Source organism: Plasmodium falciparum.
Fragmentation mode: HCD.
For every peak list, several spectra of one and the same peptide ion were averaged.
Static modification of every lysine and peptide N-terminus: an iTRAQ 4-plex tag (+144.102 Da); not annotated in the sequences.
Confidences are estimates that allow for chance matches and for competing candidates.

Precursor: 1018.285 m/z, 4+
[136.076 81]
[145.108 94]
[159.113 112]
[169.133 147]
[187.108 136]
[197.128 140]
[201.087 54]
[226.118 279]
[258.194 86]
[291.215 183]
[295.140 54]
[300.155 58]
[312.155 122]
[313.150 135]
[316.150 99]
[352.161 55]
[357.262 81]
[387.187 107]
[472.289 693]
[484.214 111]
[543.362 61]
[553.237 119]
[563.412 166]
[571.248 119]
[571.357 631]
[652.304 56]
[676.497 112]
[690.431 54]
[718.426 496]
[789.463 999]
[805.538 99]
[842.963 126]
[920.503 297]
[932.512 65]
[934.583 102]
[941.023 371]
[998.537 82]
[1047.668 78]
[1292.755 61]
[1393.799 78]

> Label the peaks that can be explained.
291.215 = y1, 563.412 = y2, 676.497 = y3, 805.538 = y4, 934.583 = y5, 1047.668 = y6, 1292.755 = y8, 1393.799 = y9, 842.963 = y11++, 941.023 = y13++, 998.537 = y14++, 258.194 = b1, 357.262 = b2, 472.289 = b3, 571.357 = b4, 718.426 = b5, 789.463 = b6, 920.503 = b7, 932.512 = y13-NH3++, 543.362 = a4, 690.431 = a5, 159.113 = int. SV-CO, 169.133 = int. PV-CO, 187.108 = int. SV, 197.128 = int. PV, 201.087 = int. EA, 226.118 = int. PQ, 295.140 = int. PQS-H2O, 300.155 = int. VEA, 312.155 = int. VDP, 313.150 = int. PQS, 316.150 = int. SVE, 387.187 = int. SVEA, 484.214 = int. PQSGN, 571.248 = int. PQSGNS, 136.076 = imm(Y), 145.108 = tag ion

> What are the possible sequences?
IVDVFAMPQSGNSVSVEAVDPVYQTNMLEELKK (prob. 99%)

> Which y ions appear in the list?
y1, y2, y3, y4, y5, y6, y8, y9, y11, y13 and y14.